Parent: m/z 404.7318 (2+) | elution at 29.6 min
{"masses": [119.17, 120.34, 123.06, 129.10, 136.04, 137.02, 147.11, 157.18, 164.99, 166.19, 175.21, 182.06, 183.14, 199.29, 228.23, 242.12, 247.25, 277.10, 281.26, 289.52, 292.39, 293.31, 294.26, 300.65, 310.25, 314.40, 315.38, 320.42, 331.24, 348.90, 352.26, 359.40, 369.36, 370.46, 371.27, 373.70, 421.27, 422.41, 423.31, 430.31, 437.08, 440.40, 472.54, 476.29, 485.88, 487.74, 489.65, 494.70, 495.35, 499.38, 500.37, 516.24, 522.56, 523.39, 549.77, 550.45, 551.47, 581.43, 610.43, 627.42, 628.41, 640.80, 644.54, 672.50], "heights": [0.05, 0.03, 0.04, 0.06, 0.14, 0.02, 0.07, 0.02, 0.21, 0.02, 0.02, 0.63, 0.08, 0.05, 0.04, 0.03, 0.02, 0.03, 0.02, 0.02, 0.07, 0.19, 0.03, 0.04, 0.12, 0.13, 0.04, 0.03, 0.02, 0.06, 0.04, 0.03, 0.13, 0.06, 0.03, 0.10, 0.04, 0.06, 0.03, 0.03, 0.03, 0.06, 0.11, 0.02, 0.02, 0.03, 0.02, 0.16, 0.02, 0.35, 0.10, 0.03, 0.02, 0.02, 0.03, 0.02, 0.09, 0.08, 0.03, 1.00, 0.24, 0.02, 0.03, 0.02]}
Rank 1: KVSALQY - confident, 99%
Mods: none; Elemental formula: C37H61N9O11; Share of listed intensity explained: 58%; Neutral mass: 807.449 Da
Peak labels:
- 136.04: imm Y
- 182.06: y1
- 228.23: b2
- 293.31: y2-17
- 310.25: y2
- 314.40: b6^2
- 369.36: b4-17
- 499.38: b5
- 500.37: b5 M+1
- 581.43: y5
- 610.43: b6-17
- 627.42: b6
- 628.41: b6 M+1

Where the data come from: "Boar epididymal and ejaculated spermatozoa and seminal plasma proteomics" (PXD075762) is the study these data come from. Species of origin: Sus scrofa domesticus. Sample conditions: strain: Pietrain; material: epididymal spermatozoa; health: mature fertile; fraction: gel band 17; extract: SDS extraction, SDS-PAGE in-gel tryptic digest. Digestion: trypsin. Recorded with CID fragmentation (instrument: LTQ Orbitrap Velos). Fragment masses are of low resolution, good to about 0.5 m/z.